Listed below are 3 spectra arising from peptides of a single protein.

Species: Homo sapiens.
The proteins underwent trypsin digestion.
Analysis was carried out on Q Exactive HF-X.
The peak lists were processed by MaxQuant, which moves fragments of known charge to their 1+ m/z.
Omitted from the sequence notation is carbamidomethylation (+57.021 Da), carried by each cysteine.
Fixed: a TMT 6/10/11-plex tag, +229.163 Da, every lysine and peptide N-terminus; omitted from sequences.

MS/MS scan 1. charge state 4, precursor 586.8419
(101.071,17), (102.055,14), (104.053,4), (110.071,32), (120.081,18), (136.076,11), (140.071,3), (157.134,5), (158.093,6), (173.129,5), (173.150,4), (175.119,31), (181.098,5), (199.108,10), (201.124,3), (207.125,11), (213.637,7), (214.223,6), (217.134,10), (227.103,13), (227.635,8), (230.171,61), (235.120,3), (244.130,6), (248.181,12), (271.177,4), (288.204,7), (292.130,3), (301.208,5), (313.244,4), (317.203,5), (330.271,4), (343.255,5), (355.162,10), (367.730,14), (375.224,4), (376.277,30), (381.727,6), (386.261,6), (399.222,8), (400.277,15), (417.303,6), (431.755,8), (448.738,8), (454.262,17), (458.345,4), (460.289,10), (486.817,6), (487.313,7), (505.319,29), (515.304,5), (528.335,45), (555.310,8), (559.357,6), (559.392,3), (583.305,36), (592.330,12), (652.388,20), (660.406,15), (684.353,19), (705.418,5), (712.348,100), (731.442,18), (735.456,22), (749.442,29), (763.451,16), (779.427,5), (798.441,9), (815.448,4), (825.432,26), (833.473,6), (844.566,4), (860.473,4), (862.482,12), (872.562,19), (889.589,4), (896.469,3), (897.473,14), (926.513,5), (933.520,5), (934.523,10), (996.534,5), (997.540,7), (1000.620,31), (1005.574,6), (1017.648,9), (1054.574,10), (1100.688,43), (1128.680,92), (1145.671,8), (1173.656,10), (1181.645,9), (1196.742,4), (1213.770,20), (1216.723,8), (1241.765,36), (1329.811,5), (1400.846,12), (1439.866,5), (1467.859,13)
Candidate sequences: {"GVEKQQLPEQPFEK": "99%"}
Fragment matches: b_6 1128.68, intact tag 230.17, a_6 1100.69, b_7 1241.77, b_5 1000.62, y_1 376.28, y_4 749.44, y_2 505.32, y_3 652.39, a_7 1213.77, b_4 872.56, Imm-F 120.08, Imm-Q 101.07, Imm-E 102.06, b_9 1467.86, int. PEQ 355.16, a_3 487.31, b_2 386.26, b_3 515.30, a_9 1439.87, y_4^2 375.22, a_4 844.57, y_5-NH3 860.47

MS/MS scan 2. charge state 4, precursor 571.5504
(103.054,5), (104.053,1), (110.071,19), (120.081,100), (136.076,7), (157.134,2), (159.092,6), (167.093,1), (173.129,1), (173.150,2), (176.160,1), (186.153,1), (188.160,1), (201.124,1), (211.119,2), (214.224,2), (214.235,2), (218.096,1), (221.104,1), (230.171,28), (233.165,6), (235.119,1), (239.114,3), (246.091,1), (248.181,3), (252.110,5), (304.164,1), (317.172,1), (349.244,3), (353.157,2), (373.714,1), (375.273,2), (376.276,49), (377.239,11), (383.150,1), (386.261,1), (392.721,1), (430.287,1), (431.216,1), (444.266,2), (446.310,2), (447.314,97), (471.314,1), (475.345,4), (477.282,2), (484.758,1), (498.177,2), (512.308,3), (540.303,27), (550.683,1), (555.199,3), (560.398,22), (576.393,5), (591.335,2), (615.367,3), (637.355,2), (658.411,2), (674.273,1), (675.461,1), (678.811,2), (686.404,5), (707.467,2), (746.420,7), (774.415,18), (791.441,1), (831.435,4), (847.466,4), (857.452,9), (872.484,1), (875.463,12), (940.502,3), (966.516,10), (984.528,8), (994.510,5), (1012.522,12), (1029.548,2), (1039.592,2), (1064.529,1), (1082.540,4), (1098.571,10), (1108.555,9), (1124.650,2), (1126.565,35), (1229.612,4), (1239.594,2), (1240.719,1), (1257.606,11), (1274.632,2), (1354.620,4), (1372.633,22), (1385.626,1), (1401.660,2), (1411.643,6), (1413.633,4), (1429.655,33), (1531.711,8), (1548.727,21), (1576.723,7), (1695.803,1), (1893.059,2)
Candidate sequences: {"FYPHTHNMDGFFIAK": "99%"}
Fragment matches: Imm-F 120.08, y_2 447.31, y_1 376.28, b_7 1126.57, b_10 1429.66, intact tag 230.17, b_2 540.30, b_9 1372.63, y_3 560.40, a_11 1548.73, Imm-H 110.07, b_4 774.42, b_5 875.46, b_6 1012.52, b_8 1257.61, b_1 377.24, a_7 1098.57, b_5-H2O 857.45, b_7-H2O 1108.56, a_6 984.53, Imm-Y 136.08, b_11 1576.72, a_4 746.42, b_10-H2O 1411.64, int. HN 252.11, b_6-H2O 994.51, a_8 1229.61, a_5 847.47, b_9-H2O 1354.62, a_1 349.24, a_2 512.31, int. HT 239.11, int. HT-CO 211.12, b_3 637.36, int. THN 353.16, int. HNMD 498.18, y_4 707.47, b_8-H2O 1239.59, a_10 1401.66, int. PH 235.12, int. NM-CO 218.10, int. NM 246.09, Imm-M 104.05, int. HNM 383.15, y_2-NH3 430.29, int. HT-H2O 221.10

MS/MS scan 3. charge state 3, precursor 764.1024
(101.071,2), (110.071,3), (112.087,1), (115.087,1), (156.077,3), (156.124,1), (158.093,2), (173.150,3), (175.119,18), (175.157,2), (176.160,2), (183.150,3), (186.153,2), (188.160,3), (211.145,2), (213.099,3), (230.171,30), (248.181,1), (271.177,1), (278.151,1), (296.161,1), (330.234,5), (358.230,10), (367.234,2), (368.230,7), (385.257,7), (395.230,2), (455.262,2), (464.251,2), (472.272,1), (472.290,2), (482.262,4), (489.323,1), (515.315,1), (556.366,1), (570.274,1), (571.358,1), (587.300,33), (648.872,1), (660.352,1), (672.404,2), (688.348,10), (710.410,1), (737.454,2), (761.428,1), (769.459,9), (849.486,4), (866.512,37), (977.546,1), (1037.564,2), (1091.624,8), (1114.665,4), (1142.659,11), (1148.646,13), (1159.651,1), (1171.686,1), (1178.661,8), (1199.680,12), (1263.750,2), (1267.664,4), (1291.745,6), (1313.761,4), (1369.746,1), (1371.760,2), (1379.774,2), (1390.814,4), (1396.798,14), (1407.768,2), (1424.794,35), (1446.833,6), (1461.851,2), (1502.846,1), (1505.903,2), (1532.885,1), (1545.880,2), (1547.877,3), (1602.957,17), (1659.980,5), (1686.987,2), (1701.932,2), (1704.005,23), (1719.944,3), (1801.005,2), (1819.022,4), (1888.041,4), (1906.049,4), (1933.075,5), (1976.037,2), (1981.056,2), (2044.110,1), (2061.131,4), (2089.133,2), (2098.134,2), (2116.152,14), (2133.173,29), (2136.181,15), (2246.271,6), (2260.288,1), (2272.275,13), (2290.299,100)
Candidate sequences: {"QNDTPKGPQPPTVSPIR": "99%"}
Fragment matches: p 2290.30, y_8 866.51, b_9 1424.79, b_3 587.30, intact tag 230.17, y_14 1704.01, y_1 175.12, y_13 1602.96, a_9 1396.80, y_11 1148.65, b_7 1199.68, b_6 1142.66, b_4 688.35, b_1 358.23, y_7 769.46, y_10 1091.62, y_3 385.26, y_3-NH3 368.23, y_16 1933.08, a_1 330.23, a_6 1114.67, y_8-NH3 849.49, b_13 1819.02, b_14 1906.05, int. PPTVS 482.26, b_14-H2O 1888.04, int. PI-CO 183.15, b_12 1719.94, y_4-NH3 455.26, y_4 472.29, b_12-H2O 1701.93, y_1-NH3 158.09, int. PI 211.15, int. PKGPQ 737.45, y_6 672.40, y_14-NH3 1686.99, b_13-H2O 1801.01, y_12 1505.90, b_9-NH3 1407.77, Imm-Q 101.07, int. PPTV 395.23, int. PPT 296.16, a_7 1171.69, b_2 472.27, a_4 660.35, int. PPT-H2O 278.15, y_2-NH3 271.18, y_5 571.36, b_10^2 761.43, Imm-R-NH3 112.09, b_8^2 648.87, y_9-NH3 977.55, b_3-NH3 570.27, int. TPK 556.37

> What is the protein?
28S rRNA (cytosine(4447)-C(5))-methyltransferase (NOP2, P46087).

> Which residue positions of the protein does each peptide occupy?
FYPHTHNMDGFFIAK (569-583), GVEKQQLPEQPFEK (754-767), QNDTPKGPQPPTVSPIR (773-789).

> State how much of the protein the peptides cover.
Residue count: 46 covered of 812 total (6%).